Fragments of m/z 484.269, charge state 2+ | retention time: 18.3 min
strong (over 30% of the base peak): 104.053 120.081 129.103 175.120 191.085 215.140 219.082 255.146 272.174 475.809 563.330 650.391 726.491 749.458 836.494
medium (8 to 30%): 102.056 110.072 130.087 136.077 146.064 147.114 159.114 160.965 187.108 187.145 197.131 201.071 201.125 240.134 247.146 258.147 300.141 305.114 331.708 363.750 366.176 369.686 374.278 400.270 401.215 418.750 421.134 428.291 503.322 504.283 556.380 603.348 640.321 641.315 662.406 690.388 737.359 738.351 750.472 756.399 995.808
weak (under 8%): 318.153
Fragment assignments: y7 = 836.49; y1-H2O = 129.10; immonium M = 104.05; y5 = 650.39; y6 = 749.46; a2 = 191.09; immonium F = 120.08; b2 = 219.08; y4 = 503.32; b3-H2O = 300.14; y1 = 147.11; y1-NH3 = 130.09; immonium E = 102.06; EK internal = 258.15; VFEK internal = 504.28; SV-CO internal = 159.11; y7^2 = 418.75; b2-H2O = 201.07; EK-H2O internal = 240.13; y3 = 374.28; VF internal = 247.15; SV internal = 187.11; b3 = 318.15
Likeliest peptide: MSVFEKVK, probability 0.99
Elemental formula: C44H74N10O12S
Share of listed intensity explained: 55%
Backbone bonds with an ion: 6 of 7
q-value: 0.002
Measured neutral mass: 966.523 Da
Residues whose order the peaks leave open: K6-V7

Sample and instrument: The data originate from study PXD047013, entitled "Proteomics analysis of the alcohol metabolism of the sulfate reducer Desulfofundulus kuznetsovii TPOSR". Sample: Desulfofundulus sp. TPOSR. The sample: strain: TPOSR (DSM 110707); genome: GCF_011393055.1; material: cells; treatment: lactate (20 mM) as electron donor; time: mid-exponential phase. Digestion protease: trypsin. Note that the data were acquired on Orbitrap Exploris 480 with HCD fragmentation.